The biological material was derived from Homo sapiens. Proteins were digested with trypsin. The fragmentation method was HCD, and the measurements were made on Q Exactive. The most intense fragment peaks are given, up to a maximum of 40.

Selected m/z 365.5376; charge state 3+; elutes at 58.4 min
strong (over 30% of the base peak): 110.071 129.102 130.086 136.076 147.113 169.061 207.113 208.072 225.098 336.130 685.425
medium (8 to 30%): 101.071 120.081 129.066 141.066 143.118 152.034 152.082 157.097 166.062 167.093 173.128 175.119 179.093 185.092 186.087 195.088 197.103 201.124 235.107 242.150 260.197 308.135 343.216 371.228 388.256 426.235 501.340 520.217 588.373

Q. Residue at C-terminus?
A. Lysine (K)

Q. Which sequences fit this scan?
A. GQSHPSLQLK [0.99]

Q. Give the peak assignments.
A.
- y1, 147.11
- y2, 260.20
- y3, 388.26
- y4, 501.34
- y5, 588.37
- y6, 685.43
- y6^2, 343.22
- b2, 186.09
- y1-H2O, 129.10
- y1-NH3, 130.09
- y3-NH3, 371.23
- b2-NH3, 169.06
- int. PSLQ, 426.24
- Imm-Q, 101.07
- Imm-H, 110.07

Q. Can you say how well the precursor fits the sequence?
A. The computed m/z is 365.5366; the error is therefore +2.7 ppm.

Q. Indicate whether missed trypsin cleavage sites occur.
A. No.

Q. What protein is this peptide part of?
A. Interleukin-37 (IL37, Q9NZH6), residues 127 to 136.